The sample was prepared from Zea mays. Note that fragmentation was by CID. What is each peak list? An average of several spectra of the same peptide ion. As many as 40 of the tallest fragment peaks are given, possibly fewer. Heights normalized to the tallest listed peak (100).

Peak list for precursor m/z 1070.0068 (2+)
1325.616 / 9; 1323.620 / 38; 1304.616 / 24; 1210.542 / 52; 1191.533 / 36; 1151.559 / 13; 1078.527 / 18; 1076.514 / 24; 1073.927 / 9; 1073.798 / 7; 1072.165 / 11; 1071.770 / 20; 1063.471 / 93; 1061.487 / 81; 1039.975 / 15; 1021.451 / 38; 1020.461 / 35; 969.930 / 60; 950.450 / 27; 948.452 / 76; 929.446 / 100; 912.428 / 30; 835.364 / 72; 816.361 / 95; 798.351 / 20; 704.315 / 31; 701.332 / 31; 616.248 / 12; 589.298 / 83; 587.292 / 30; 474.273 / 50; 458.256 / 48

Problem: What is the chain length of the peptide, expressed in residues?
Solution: The peptide has 17 residues.

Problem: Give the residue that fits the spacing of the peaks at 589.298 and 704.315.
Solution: The observed gap, 115.017, agrees with the residue mass of aspartate (D), 115.027.

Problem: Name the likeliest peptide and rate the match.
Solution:
#1 VTKEENDLFDIMDDWLR (secure, 99%)

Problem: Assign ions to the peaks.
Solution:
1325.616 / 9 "?"; 1323.620 / 38 "y_10"; 1304.616 / 24 "b_11"; 1210.542 / 52 "y_9"; 1191.533 / 36 "b_10"; 1151.559 / 13 "?"; 1078.527 / 18 "?"; 1076.514 / 24 "b_9"; 1073.927 / 9 "?"; 1073.798 / 7 "?"; 1072.165 / 11 "?"; 1071.770 / 20 "?"; 1063.471 / 93 "y_8"; 1061.487 / 81 "precursor-NH3^2"; 1039.975 / 15 "?"; 1021.451 / 38 "?"; 1020.461 / 35 "y_16^2"; 969.930 / 60 "y_15^2"; 950.450 / 27 "?"; 948.452 / 76 "y_7"; 929.446 / 100 "b_8"; 912.428 / 30 "b_8-NH3"; 835.364 / 72 "y_6"; 816.361 / 95 "b_7"; 798.351 / 20 "b_7-H2O"; 704.315 / 31 "y_5"; 701.332 / 31 "b_6"; 616.248 / 12 "?"; 589.298 / 83 "y_4"; 587.292 / 30 "b_5"; 474.273 / 50 "y_3"; 458.256 / 48 "b_4"

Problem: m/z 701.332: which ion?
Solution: The identity of the m/z 701.332 peak is b_6: the first 6 residues (VTKEEN), charge 1+.

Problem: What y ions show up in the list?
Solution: y3, y4, y5, y6, y7, y8, y9, y10, y15 and y16.